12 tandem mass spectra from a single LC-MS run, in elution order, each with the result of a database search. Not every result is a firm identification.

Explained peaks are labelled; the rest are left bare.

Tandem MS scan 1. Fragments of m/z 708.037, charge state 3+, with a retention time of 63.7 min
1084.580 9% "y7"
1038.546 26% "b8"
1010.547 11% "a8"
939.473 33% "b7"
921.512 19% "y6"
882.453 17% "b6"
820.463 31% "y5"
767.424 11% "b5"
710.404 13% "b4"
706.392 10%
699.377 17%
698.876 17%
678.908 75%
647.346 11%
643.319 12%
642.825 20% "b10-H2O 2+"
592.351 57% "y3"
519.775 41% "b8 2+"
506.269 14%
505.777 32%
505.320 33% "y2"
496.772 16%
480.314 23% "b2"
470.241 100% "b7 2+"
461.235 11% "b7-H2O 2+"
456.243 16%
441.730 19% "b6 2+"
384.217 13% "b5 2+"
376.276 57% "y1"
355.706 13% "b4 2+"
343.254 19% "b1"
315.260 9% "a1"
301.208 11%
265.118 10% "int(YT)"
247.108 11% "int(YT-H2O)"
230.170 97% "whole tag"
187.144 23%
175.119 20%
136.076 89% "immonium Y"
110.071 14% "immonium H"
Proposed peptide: [TMT6plex]-LHTEGDGVYTLN[Deamidated]SEK[TMT6plex] - 80%

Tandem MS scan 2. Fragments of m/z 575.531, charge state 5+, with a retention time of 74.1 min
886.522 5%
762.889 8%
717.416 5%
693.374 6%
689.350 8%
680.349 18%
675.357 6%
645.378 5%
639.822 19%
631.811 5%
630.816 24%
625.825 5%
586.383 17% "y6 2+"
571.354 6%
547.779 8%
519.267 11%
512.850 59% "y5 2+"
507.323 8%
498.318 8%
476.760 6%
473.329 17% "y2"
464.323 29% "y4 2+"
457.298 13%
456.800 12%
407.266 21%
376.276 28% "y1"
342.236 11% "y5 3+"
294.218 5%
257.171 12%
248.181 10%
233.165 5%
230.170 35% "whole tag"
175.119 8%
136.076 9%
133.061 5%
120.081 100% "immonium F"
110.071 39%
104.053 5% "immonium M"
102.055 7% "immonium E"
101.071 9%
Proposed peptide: [TMT6plex]-C[Carbamidomethyl]PAPEM[Oxidation]LGGPSVFIFPPK[TMT6plex]PK[TMT6plex] as its M+1 isotope - 40%

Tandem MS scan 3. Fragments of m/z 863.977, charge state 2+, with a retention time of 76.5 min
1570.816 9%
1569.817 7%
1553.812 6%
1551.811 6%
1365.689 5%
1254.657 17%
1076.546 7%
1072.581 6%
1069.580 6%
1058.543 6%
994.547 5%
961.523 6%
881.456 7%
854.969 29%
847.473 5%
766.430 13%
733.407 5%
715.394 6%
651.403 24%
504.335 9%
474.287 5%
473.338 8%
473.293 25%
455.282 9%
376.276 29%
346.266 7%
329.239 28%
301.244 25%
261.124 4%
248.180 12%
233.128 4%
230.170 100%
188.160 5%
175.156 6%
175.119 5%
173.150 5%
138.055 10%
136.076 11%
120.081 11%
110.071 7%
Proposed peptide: no confident match

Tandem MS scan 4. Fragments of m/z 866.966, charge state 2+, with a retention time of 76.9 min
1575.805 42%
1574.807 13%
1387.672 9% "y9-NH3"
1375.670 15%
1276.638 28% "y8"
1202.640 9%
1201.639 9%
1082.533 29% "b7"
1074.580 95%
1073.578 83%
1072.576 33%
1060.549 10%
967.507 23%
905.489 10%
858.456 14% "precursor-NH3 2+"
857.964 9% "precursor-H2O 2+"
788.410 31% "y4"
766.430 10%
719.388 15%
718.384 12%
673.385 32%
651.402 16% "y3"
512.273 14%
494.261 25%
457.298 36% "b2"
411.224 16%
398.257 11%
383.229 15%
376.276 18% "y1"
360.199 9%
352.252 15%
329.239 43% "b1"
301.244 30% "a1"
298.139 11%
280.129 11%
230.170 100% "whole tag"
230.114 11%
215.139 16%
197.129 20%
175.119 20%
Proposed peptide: [TMT6plex]-VQPYLDDFQK[TMT6plex] and a sodium ion in place of a proton (+21.982 Da), position not fixed by the fragments - 90%

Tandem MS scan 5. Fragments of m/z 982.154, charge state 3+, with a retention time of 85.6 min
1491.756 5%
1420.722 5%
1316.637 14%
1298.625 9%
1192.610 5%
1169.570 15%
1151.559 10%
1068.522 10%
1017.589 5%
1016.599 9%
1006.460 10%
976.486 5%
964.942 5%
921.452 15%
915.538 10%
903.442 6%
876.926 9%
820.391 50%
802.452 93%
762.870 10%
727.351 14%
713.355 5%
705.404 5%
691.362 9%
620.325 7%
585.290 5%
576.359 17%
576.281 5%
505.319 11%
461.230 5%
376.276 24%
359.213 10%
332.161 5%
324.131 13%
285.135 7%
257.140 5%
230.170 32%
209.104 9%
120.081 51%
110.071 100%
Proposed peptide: none found

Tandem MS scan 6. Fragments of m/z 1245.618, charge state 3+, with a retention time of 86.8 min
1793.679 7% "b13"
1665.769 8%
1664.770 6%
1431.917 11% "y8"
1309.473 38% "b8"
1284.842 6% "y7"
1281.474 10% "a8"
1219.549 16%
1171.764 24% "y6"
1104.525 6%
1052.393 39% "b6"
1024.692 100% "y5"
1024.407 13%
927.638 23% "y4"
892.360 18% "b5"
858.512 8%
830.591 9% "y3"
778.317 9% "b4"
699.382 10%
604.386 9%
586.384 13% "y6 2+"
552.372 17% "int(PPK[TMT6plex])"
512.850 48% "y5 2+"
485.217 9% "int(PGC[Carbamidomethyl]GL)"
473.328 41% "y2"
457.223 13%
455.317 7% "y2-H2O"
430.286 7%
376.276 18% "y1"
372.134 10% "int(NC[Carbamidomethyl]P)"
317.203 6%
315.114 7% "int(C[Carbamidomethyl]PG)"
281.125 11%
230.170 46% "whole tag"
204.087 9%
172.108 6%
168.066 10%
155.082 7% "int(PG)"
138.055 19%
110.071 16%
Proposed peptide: [TMT6plex]-C[Carbamidomethyl]NC[Carbamidomethyl]NNC[Carbamidomethyl]PC[Carbamidomethyl]PGC[Carbamidomethyl]GLLGGPSVFIFPPK[TMT6plex]PK[TMT6plex] - 90%

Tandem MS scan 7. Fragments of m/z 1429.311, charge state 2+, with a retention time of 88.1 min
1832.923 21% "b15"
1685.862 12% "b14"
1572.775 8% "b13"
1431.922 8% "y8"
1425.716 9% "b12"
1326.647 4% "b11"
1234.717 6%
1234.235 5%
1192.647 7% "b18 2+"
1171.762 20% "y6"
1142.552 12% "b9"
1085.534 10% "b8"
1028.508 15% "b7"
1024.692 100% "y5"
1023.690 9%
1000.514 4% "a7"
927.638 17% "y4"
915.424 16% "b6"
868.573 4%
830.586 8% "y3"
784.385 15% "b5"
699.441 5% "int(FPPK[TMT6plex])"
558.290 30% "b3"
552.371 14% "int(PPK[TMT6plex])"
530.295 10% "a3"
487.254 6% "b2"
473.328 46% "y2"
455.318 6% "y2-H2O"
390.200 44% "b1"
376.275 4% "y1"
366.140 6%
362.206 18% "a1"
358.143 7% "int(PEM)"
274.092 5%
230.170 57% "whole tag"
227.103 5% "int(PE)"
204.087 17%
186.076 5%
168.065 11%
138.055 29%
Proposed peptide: [TMT6plex]-C[Carbamidomethyl]PAPEMLGGPSVFIFPPK[TMT6plex]PK[TMT6plex] as its M+1 isotope - 99%

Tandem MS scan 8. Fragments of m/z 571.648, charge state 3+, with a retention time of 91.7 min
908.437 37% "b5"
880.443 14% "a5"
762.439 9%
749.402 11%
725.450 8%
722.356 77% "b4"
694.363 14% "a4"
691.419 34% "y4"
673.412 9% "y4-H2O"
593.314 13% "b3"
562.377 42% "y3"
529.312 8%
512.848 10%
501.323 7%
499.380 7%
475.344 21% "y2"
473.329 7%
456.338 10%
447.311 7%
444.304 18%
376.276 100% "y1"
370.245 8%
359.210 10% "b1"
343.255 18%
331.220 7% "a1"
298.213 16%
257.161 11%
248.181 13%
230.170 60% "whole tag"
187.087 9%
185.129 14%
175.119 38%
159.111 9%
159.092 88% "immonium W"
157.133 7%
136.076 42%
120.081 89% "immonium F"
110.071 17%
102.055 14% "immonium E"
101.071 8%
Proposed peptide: [TMT6plex]-EFSEWLESVK[TMT6plex] as its M+1 isotope - 99%

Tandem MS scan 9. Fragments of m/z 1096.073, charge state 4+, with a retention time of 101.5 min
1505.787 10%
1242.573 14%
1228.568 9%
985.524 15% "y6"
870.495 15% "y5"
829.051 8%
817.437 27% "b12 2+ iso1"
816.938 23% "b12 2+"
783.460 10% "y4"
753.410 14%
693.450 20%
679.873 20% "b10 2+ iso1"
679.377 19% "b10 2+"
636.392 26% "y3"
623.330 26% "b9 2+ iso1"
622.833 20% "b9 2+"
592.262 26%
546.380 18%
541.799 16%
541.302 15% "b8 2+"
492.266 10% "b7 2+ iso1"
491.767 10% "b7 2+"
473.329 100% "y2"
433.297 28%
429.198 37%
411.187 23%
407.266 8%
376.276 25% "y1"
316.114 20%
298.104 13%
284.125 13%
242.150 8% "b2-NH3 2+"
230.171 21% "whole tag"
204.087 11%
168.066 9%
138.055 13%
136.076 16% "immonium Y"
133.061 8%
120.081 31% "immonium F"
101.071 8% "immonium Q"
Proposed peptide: [TMT6plex]-RNDAQPAVYLFQPSPDQLHTGSASVVC[Carbamidomethyl]LLN[Deamidated]SFYPK[TMT6plex] as its M+2 isotope - 80% / [TMT6plex]-RNDAQPAVYLFQPSPDQLHTGSASVVC[Carbamidomethyl]LLNSFYPK[TMT6plex] as its M+3 isotope - 5%
Either deamidation, or the instrument picked a heavier isotope.

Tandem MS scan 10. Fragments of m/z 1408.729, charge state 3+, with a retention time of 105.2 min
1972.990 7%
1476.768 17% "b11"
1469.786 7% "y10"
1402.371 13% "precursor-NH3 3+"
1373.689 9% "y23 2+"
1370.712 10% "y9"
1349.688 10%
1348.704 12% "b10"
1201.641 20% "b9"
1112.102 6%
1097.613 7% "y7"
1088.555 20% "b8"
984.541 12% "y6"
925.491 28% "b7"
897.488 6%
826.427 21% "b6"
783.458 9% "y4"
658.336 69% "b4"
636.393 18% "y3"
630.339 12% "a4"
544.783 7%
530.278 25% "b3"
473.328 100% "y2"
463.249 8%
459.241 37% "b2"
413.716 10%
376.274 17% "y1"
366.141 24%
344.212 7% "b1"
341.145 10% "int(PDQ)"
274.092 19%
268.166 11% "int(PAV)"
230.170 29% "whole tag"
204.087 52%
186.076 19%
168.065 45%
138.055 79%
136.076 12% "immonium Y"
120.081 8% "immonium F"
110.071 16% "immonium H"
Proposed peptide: [TMT6plex]-NDAQPAVYLFQPSPDQLHTGSASVVC[Carbamidomethyl]LLNSFYPK[TMT6plex] as its M+2 isotope - 98%

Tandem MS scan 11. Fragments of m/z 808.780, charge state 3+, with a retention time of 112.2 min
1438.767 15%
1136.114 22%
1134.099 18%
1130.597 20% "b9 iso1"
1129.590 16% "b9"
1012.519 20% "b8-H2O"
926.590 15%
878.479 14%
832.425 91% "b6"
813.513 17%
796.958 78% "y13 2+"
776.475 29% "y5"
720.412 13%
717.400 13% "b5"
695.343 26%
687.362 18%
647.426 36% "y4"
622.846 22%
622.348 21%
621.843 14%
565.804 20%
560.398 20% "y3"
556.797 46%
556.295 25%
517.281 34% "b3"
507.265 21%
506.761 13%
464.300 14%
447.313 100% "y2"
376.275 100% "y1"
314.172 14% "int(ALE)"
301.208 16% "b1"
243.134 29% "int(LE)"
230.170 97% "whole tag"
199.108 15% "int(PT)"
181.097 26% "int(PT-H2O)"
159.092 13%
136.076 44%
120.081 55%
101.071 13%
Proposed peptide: [TMT6plex]-ATDLSDPTVLEAALESLAK[TMT6plex] + a sodium ion in place of a proton (+21.982 Da) (site open) - 90%

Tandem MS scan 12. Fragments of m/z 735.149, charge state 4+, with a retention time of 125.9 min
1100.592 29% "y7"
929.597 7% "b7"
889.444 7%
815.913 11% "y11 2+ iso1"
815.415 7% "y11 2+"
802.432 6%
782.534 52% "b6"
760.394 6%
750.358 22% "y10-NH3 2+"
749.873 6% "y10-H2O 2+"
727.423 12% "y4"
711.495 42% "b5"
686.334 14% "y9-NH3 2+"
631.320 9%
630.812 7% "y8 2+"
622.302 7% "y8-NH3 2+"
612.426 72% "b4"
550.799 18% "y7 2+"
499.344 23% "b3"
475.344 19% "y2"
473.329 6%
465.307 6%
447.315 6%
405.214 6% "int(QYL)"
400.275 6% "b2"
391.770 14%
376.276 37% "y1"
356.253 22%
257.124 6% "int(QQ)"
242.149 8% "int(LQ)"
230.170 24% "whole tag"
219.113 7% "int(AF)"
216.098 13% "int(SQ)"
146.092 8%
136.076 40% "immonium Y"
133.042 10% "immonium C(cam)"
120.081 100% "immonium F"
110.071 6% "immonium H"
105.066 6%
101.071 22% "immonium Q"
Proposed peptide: [TMT6plex]-GLVLVAFSQYLQQC[Carbamidomethyl]PFEDHVK[TMT6plex] as its M+1 isotope - 85%

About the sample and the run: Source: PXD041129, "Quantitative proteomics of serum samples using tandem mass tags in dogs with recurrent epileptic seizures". Sample source (organism): Canis lupus. Conditions of this sample: material: serum. The digesting enzyme was trypsin. Mass spectrometer used: Q Exactive.